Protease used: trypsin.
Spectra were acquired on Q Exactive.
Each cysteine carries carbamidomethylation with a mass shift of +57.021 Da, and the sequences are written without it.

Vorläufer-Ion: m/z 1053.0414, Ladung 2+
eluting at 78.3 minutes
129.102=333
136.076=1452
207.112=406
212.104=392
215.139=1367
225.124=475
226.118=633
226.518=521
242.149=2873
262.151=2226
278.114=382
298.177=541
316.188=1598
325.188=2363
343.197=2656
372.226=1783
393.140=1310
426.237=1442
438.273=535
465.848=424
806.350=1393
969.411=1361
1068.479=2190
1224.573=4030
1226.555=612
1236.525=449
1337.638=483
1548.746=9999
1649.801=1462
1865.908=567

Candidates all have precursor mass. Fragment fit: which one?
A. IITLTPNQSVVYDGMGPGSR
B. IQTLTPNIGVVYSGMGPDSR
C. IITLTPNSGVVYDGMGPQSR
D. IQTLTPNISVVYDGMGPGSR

Answer B: IQTLTPNIGVVYSGMGPDSR.

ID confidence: very high, 99%
What each peak is: 1548.746 (y15), 1224.573 (y12), 242.149 (b2), 343.197 (b3), 325.188 (b3-H2O), 262.151 (y2), 1068.479 (y10), 316.188 (TLT internal), 1649.801 (y16), 136.076 (imm. Y), 426.237 (LTPN internal), 806.350 (y8), 215.139 (TL internal), 969.411 (y9), 298.177 (TLT-H2O internal), 438.273 (b4-H2O), 1337.638 (y13), 225.124 (b2-NH3), 212.104 (PN internal)